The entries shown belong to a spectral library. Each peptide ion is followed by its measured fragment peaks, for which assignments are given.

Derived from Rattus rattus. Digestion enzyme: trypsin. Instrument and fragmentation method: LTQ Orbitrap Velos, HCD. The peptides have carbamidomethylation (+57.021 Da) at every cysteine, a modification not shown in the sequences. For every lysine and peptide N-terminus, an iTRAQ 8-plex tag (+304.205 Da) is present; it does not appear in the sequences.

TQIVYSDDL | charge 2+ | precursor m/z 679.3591
101.071   3 = Q immonium
132.102   17 = y1
136.076   80 = Y immonium
141.095   4
143.101   6
145.108   6
147.109   5
153.108   3
157.061   8
161.111   3
166.086   3
175.071   7 = internal SD-CO
178.086   4
183.113   3
185.056   11 = internal SD-H2O
187.108   4
194.627   3
201.124   14
201.184   13
203.066   24 = internal SD
203.121   18
203.183   6
205.122   12
205.190   3
212.091   6
219.194   7
221.194   3
223.108   12 = internal YS-CO
229.118   5 = y2-H2O
231.061   9 = internal DD
233.092   3 = internal YS-H2O
235.144   9 = internal VY-CO
247.129   17 = y2
251.103   8 = internal YS
258.656   8
263.139   3 = internal VY
298.141   3
300.082   4 = internal SDD-H2O
305.210   5 = tag ion
316.132   4
318.093   16 = internal SDD
322.236   5
348.119   5 = internal YSD-H2O
362.232   9
366.129   3 = internal YSD
388.247   30
405.274   5
406.257   19 = b1
423.283   6
445.120   8
451.316   4
481.157   3 = internal YSDD
488.310   5
490.289   8
506.321   12 = a2
516.305   30 = b2-H2O
533.318   3
534.315   100 = b2
601.395   3
619.405   20 = a3
629.390   7 = b3-H2O
647.400   50 = b3
718.474   4 = a4
746.469   14 = b4
Match probability: 0.99

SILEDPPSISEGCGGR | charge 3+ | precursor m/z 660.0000
102.055   11 = E immonium
112.087   7 = R-NH3 immonium
136.076   11
139.087   5
141.094   6
143.101   7
145.108   7
147.109   6
157.097   13 = internal PS-CO
158.093   19 = y1-NH3
167.082   10 = internal PS-H2O
175.119   59 = y1
185.092   23 = internal PS
195.113   7 = internal PP
196.060   5
201.184   14
203.184   7
208.144   14
217.082   7 = internal SE
219.194   7
227.066   7
243.133   6 = internal LE
264.135   17 = internal PPS-H2O
271.177   27
272.136   11 = y3-NH3
282.145   9 = internal PPS
289.163   10 = y3
305.207   6 = tag ion
314.187   8
342.181   42
358.159   7 = internal LED
362.229   6
370.178   9
374.231   48
376.246   6
386.202   6
392.241   67 = b1
418.293   7
420.235   7
429.088   18
445.120   100
459.321   7
477.331   19 = a2
485.203   23
487.315   26 = b2-H2O
489.189   8 = y5-NH3
505.325   56 = b2
506.214   50 = y5
548.294   12
590.415   7 = a3
618.409   32 = b3
635.256   15 = y6
642.292   9
705.259   6 = y7-NH3
722.289   61 = y7
747.453   18 = b4
749.394   7
835.375   20 = y8
844.474   6 = b5-H2O
862.480   53 = b5
904.388   7 = y9-H2O
922.405   30 = y9
1001.447   9 = y10-H2O
1019.458   38 = y10
Match probability: 0.99

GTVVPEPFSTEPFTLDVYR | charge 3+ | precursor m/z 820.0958
102.055   3 = E immonium
110.071   2
136.076   5 = Y immonium
141.095   2
143.101   3
145.109   2
147.109   2
159.104   1
171.076   2
173.056   3
175.119   7 = y1
185.092   2
199.108   3
201.184   7
203.184   4
205.190   2
215.138   1
217.134   12
219.194   3
227.103   7
245.128   5
282.105   2
286.138   2
305.209   3 = tag ion
321.156   3 = y2-NH3
328.164   2 = internal PFT-H2O
330.168   2 = internal TLD
332.157   2 = internal PFS
338.183   2 = y2
346.177   2 = internal PFT
362.229   4 = b1
397.188   1
418.291   3
419.254   1
420.232   2
429.089   16
435.283   2 = a2
437.251   8 = y3
438.249   3 = y3 isotope
444.931   2
445.120   100
445.270   5 = b2-H2O
446.266   2 = b2-H2O isotope
447.101   2
451.319   2
463.278   13 = b2
464.288   2 = b2 isotope
467.305   2
518.318   2
534.353   6 = a3
544.336   5 = b3-H2O
552.275   1 = y4
562.347   18 = b3
574.287   2 = internal PFTLD
580.392   2
633.422   2 = a4
661.416   13 = b4
665.356   2 = y5
765.938   1
766.404   2 = y6
887.512   6 = b6
1010.528   11 = y8
1011.533   11 = y8 isotope
1822.350   1
Match probability: 0.99

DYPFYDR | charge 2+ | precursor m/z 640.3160
112.087   8 = R-NH3 immonium
126.055   4
130.098   6
136.076   44 = Y immonium
139.087   4
141.094   8
143.101   7
145.107   7
147.110   6
157.098   10
158.056   4
158.092   20 = y1-NH3
159.104   8
161.111   9
163.111   6
175.119   100 = y1
201.184   28
203.184   16
205.190   8
217.134   30 = internal PF-CO
219.195   6
221.195   3
233.129   8 = internal YP-CO
245.129   29 = internal PF
251.103   8 = internal YD-CO
255.110   3
255.145   6
261.124   8 = internal YP
273.120   14 = y2-NH3
279.098   11 = internal YD
283.144   7
288.203   3
290.146   6 = y2
304.225   3
305.209   4 = tag ion
322.236   5
337.121   4
343.209   10
376.150   3
376.246   3
390.182   4
408.192   12 = internal YPF
420.236   73 = b1
426.165   3 = internal FYD
429.089   11
433.269   4
436.183   14 = y3-NH3
444.583   56
444.918   36
445.120   43
445.257   3
451.316   6
453.209   6 = y3
523.219   11 = internal PFYD
555.305   13 = a2
583.301   28 = b2
600.278   6 = y4
680.292   7
697.331   17 = y5
799.428   3
842.385   4 = y6-H2O
843.373   5 = y6-NH3
860.394   34 = y6
975.416   5
Match probability: 0.99

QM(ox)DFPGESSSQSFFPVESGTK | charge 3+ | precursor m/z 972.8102
110.072   3
136.076   2
141.094   3
143.101   3
145.102   3
145.108   2
147.109   2
155.082   2
161.111   2
162.094   2
169.133   10
175.119   2
197.129   6
198.088   4
201.184   10
203.184   4
205.190   2
207.113   2
216.098   4
219.195   7
221.194   3
223.199   2
244.092   2
284.124   9 = internal PGE
285.120   4
288.204   3
305.210   3 = tag ion
326.170   5 = internal PVE
353.146   3
371.156   3 = internal PGES
372.151   2
418.290   2
429.089   23
433.269   9 = b1
445.120   100
445.278   6
451.316   10 = y1
502.281   2 = y7-H2O²⁺
511.296   5 = y7²⁺
552.361   4 = y2
580.305   3 = b2
584.827   2 = y8²⁺
609.386   6 = y3
631.333   7 = b3-CH4SO
673.282   2
678.406   2 = y4-H2O
695.330   14 = b3
696.413   12 = y4
742.292   2
750.408   2
778.400   6 = b4-CH4SO
803.390   2
807.451   4 = y5-H2O
814.398   3 = a4
825.461   11 = y5
842.398   34 = b4
924.535   2 = y6
996.485   2 = b6
1003.567   4 = y7-H2O
1021.582   24 = y7
1061.530   2 = b7-CH4SO
1125.519   5 = b7
1168.650   5 = y8
1212.549   2 = b8
Match probability: 0.99

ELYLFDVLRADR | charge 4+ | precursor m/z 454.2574
102.055   4 = E immonium
110.072   2
112.087   4 = R-NH3 immonium
136.076   100 = Y immonium
141.094   3
143.101   3
145.108   3
147.110   4
153.109   22
158.092   2 = y1-NH3
175.119   39 = y1
185.165   2
187.108   5
201.184   2
233.165   8 = internal LF-CO
235.109   4 = internal FD-CO
249.160   24 = internal LY-CO
253.166   3
261.160   2 = internal LF
263.103   7 = internal FD
277.155   7 = internal LY
305.209   3 = tag ion
315.687   3 = y5²⁺
344.157   2 = y3-NH3
361.183   7 = y3
362.168   3 = internal FDV
365.222   49 = y6²⁺
376.186   8 = internal LFD
406.258   7 = a1
422.736   11 = y7²⁺
429.089   5
433.250   4
434.253   90 = b1
445.120   33
457.253   2
475.256   3 = internal LFDV
496.270   37 = y8²⁺
500.257   7 = y4-NH3
501.327   2
519.341   8 = a2
529.327   2 = b2-H2O
547.337   35 = b2
552.812   44 = y9²⁺
555.323   6
570.337   2
573.333   3
588.353   2
613.342   13 = y5-NH3
634.344   17 = y10²⁺
669.409   3
670.349   4
682.403   5 = a3
688.367   2
690.887   4 = y11²⁺
710.398   9 = b3
712.413   7 = y6-NH3
784.433   3
817.419   7
827.439   11 = y7-NH3
835.438   3
930.508   6
931.502   6
974.509   8 = y8-NH3
1093.561   3
Match probability: 0.99